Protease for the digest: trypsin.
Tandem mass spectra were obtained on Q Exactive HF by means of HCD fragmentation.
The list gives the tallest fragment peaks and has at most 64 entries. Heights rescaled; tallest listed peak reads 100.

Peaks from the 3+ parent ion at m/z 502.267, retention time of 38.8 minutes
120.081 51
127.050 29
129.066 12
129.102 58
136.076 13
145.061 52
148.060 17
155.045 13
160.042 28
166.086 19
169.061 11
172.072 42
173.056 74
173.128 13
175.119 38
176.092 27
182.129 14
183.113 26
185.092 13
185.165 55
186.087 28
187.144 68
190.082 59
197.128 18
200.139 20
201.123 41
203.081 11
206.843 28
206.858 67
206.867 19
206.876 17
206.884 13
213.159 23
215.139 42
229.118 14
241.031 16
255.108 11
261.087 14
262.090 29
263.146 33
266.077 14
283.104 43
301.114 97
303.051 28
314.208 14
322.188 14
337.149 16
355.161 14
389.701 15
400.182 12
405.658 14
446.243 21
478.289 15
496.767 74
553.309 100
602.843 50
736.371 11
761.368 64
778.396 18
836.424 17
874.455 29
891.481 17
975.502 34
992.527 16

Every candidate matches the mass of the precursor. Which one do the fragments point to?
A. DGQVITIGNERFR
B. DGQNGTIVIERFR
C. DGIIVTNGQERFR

Answer A: DGQVITIGNERFR. b and y ions matched in the spectrum: 14 for A, 6 for B and 4 for C.

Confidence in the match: 99%
Fragment annotation: 175.119 -> y1, 322.188 -> y2, 478.289 -> y3, 778.396 -> y6, 389.701 -> y6++, 891.481 -> y7, 446.243 -> y7++, 992.527 -> y8, 496.767 -> y8++, 553.309 -> y9++, 602.843 -> y10++, 173.056 -> b2, 301.114 -> b3, 400.182 -> b4, 761.368 -> y6-NH3, 874.455 -> y7-NH3, 975.502 -> y8-NH3, 155.045 -> b2-H2O, 283.104 -> b3-H2O, 145.061 -> a2, 172.072 -> int(GN), 185.165 -> int(VI-CO), 186.087 -> int(GQ), 187.144 -> int(IT-CO), 197.128 -> int(IT-H2O), 213.159 -> int(VI), 215.139 -> int(IT), 314.208 -> int(VIT), 120.081 -> imm. F